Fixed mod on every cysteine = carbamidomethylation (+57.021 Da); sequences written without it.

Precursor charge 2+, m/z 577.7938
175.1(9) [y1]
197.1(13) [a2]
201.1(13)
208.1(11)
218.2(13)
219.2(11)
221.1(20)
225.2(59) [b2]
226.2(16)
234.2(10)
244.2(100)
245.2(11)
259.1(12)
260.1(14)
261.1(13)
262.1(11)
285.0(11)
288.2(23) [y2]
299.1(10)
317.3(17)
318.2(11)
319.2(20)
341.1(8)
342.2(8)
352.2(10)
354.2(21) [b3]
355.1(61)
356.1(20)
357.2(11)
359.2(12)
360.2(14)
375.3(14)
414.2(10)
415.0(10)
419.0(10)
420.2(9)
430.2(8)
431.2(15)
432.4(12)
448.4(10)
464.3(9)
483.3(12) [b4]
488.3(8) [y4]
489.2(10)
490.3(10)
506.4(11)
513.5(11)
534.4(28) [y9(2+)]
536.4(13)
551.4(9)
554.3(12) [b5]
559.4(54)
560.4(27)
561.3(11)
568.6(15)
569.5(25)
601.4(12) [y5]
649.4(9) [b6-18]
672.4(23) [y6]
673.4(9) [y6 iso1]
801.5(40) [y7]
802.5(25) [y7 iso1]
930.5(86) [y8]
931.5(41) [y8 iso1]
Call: SHEEAIAELR
Confidence: very strong, 98%
Modifications: none; Formula: C48H79N15O18; Mass error: +0.3 ppm; Bonds covered: 8 of 9; Measured neutral mass: 1153.573 Da; Stretches of unproven order: A7-E8

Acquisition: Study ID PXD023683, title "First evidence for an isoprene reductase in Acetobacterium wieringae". Proteins were cut into peptides with trypsin. The instrument in this experiment was Orbitrap Fusion Lumos; ions were fragmented by HCD. Fragment masses are of low resolution, good to about 0.5 m/z.